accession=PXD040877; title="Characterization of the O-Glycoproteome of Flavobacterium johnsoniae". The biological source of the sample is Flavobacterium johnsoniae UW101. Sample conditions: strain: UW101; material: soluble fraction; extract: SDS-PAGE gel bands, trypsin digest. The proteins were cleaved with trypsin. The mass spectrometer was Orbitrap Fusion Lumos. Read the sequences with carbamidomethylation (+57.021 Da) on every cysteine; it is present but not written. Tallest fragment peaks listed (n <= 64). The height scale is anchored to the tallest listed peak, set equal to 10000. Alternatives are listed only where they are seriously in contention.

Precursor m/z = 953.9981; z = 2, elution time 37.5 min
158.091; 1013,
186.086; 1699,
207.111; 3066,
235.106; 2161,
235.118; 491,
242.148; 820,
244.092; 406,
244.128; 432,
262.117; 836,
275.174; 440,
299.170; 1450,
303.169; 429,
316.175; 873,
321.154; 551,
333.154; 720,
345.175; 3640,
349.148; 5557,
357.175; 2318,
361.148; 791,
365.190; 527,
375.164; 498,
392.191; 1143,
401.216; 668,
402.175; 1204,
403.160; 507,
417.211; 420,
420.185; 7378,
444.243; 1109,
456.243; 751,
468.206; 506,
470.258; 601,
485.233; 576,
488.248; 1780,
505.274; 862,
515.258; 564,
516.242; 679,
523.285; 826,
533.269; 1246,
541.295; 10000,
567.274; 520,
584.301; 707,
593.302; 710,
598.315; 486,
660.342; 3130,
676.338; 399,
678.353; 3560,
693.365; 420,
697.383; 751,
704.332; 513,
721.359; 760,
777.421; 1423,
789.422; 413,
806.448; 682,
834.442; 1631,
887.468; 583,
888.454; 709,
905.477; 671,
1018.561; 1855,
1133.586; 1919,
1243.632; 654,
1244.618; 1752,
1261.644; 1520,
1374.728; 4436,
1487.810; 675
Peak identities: 244.128 (y2) | 345.175 (y3) | 444.243 (y4) | 541.295 (y5) | 678.353 (y6) | 777.421 (y7) | 905.477 (y8) | 1018.561 (y9) | 1133.586 (y10) | 1261.644 (y11) | 1374.728 (y12) | 1487.810 (y13) | 235.106 (b2) | 349.148 (b3) | 420.185 (b4) | 533.269 (b5) | 523.285 (y5-H2O) | 660.342 (y6-H2O) | 887.468 (y8-H2O) | 888.454 (y8-NH3) | 1243.632 (y11-H2O) | 1244.618 (y11-NH3) | 402.175 (b4-H2O) | 403.160 (b4-NH3) | 515.258 (b5-H2O) | 516.242 (b5-NH3) | 207.111 (a2) | 321.154 (a3) | 392.191 (a4) | 505.274 (a5) | 158.091 (internal NA-CO) | 186.086 (internal NA) | 235.118 (internal HP) | 242.148 (internal LQ) | 244.092 (internal QD) | 262.117 (internal FN) | 299.170 (internal NAI) | 333.154 (internal FNA) | 357.175 (internal LQD) | 365.190 (internal QVH) | 456.243 (internal DIQV) | 470.258 (internal ILQD) | 485.233 (internal QDIQ)
Best hit: SFNAILQDIQVHPVTD(-h2o)K
Probability correct: 0.70
Not ruled out: SFNAILQDIQVHPVT(-h2o)DK (0.15)
Localization is not certain.
Source protein: Large ribosomal subunit protein bL25 (rplY, A5FKV4)
Position in protein: 69-85
Protein's organism: Flavobacterium johnsoniae